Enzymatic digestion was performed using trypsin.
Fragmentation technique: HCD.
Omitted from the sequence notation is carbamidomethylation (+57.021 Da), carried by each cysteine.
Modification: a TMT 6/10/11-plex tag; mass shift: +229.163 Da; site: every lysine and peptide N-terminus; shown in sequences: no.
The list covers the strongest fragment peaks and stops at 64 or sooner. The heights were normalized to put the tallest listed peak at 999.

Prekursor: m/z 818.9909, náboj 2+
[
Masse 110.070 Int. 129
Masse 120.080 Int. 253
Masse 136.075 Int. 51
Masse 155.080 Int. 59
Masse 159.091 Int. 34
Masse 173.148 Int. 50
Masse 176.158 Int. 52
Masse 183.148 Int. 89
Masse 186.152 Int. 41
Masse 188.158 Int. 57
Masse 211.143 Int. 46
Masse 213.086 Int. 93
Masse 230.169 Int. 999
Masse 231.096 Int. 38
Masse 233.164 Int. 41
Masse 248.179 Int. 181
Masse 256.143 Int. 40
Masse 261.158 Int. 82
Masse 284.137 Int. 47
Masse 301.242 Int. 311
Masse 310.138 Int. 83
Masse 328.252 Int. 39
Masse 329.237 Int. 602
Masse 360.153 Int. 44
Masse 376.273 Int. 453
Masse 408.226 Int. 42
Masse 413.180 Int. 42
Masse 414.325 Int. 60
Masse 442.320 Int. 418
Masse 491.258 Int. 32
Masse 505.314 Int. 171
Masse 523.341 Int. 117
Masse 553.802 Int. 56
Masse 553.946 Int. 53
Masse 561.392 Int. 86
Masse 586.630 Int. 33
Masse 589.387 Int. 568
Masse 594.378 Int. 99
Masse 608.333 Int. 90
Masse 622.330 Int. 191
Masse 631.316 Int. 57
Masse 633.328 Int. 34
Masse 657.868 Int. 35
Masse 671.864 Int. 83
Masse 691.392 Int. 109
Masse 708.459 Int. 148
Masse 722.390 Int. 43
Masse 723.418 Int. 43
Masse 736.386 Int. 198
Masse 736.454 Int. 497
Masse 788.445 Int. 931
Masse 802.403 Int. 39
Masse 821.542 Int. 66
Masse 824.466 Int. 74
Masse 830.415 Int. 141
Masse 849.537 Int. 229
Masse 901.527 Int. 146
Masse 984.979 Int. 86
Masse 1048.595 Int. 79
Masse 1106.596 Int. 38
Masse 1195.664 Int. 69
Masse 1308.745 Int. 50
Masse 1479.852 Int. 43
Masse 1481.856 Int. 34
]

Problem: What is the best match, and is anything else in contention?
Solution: VIFFLPWEK (0.99)

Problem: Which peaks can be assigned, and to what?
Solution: 120.080: imm F, 159.091: imm W, 183.148: int. LP-28, 211.143: int. LP, 230.169: whole tag, 233.164: int. IF-28, 256.143: int. PW-28, 261.158: int. IF, 284.137: int. PW, 301.242: a1, 329.237: b1, 376.273: y1, 408.226: int. IFF, 413.180: int. PWE, 414.325: a2, 442.320: b2, 505.314: y2, 561.392: a3, 589.387: b3, 691.392: y3, 708.459: a4, 736.454: b4, 788.445: y4, 821.542: a5, 849.537: b5, 901.527: y5, 1048.595: y6, 1195.664: y7, 1308.745: y8

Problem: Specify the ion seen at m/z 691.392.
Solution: You are looking at y3 at m/z 691.392, which corresponds to the last 3 residues (WEK), charge 1+.

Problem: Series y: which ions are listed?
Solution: y1, y2, y3, y4, y5, y6, y7 and y8.

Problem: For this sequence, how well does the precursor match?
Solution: The theoretical m/z is 818.9970, which gives an error of -7.4 ppm.